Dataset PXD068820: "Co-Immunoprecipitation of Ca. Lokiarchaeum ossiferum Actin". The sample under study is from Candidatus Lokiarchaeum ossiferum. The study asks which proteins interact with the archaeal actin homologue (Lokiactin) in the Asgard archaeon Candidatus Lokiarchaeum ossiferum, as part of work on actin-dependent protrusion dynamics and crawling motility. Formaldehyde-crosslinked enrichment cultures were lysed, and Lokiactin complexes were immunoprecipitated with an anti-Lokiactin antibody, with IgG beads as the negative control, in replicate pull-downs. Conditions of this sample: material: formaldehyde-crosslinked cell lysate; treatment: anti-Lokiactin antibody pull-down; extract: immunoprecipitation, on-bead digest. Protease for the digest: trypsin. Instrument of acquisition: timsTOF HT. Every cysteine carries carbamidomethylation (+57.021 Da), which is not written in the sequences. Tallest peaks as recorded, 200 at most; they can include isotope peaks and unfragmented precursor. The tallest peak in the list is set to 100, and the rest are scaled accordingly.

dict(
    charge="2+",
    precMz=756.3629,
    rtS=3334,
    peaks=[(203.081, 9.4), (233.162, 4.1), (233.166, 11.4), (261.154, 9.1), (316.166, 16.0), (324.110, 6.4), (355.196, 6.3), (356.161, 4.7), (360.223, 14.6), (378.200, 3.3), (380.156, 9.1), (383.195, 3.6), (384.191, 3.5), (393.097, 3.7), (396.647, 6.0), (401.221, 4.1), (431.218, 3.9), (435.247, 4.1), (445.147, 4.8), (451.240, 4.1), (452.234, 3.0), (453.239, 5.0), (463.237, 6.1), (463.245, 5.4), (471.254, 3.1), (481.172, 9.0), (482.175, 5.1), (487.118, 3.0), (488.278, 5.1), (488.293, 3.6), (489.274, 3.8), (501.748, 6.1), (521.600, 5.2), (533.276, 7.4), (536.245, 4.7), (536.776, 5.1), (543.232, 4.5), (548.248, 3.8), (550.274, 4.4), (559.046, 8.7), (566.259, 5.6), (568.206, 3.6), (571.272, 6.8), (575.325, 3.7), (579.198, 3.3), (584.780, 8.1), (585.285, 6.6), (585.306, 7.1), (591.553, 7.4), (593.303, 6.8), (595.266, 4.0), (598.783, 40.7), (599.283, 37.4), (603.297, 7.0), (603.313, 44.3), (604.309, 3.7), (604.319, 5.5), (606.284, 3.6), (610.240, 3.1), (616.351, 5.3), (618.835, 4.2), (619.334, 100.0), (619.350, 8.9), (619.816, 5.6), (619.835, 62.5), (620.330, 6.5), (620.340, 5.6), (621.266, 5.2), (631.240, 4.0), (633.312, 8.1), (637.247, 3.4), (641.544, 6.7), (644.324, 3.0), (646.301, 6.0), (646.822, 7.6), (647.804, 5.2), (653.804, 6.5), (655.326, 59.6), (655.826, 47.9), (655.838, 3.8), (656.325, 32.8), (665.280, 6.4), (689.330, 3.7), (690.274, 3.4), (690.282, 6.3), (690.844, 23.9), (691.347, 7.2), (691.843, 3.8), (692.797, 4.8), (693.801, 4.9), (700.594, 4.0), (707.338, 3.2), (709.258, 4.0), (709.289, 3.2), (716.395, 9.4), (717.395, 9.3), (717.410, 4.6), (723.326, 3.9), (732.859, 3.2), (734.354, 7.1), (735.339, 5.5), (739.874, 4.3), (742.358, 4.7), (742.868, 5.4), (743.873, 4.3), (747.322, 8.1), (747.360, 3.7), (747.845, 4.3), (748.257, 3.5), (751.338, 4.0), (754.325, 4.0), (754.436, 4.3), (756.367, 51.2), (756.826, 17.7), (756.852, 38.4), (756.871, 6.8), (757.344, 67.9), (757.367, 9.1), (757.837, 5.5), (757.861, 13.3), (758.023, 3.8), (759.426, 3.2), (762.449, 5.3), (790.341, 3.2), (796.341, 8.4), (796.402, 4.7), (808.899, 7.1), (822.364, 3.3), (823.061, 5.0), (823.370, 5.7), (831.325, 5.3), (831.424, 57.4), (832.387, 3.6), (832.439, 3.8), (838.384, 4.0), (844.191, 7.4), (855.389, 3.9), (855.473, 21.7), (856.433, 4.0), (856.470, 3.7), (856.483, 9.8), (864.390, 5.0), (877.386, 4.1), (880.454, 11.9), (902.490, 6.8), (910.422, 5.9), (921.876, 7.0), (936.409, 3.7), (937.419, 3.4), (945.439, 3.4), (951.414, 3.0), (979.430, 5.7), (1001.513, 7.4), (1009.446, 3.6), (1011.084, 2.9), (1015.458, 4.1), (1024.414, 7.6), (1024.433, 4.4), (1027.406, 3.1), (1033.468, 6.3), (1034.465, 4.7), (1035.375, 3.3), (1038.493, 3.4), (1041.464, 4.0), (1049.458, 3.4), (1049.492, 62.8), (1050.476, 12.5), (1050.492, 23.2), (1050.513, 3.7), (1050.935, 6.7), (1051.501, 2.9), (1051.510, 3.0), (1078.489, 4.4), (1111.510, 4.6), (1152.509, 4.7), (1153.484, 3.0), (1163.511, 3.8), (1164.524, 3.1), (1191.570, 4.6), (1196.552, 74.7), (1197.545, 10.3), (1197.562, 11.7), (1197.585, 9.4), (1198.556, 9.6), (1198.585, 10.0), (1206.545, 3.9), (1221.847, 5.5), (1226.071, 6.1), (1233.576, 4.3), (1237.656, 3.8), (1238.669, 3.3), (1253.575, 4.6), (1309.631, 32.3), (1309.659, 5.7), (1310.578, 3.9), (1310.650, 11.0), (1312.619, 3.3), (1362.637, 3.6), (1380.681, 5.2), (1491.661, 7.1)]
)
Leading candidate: MALFW[Dioxidation]DLDQVNK
Confidence: 90%
Explained intensity: 41%
Source protein: Glutamate dehydrogenase (NEF87_004432, A0ABY6HZ48)
Protein positions: 360-371
Order not fixed by the main ion series: N11-K12
Explained peaks: y9 at 1196.55; y8 at 1049.49; y10++ at 655.33; y7 at 831.42; parent++ at 756.37; y10++ isotope at 655.83; y5 at 603.31; y9++ at 598.78; y9++ isotope at 599.28; y10++ 2nd isotope at 656.33; y10 at 1309.63; y11++ at 690.84; y8 isotope at 1050.49; b3 at 316.17; y3 at 360.22; y9 isotope at 1197.56; y9 2nd isotope at 1198.56; b2 at 203.08; y6 at 716.40; y2 at 261.15; parent++ 2nd isotope at 757.37; internal FW[Dioxidation]D at 481.17; b6 at 796.34; y10-NH3++ at 646.82; y11++ isotope at 691.35; y5-H2O at 585.31; parent++ isotope at 756.87; b4 at 463.24; y5 isotope at 604.32; y11 at 1380.68; y4 at 488.28; internal FW[Dioxidation]D isotope at 482.18; b9 at 1152.51; b8 at 1024.43; parent-NH3++ at 747.85; b10-H2O at 1233.58; y11++ 2nd isotope at 691.84; parent-H2O++ at 747.36; y4-NH3 at 471.25; y8 2nd isotope at 1051.50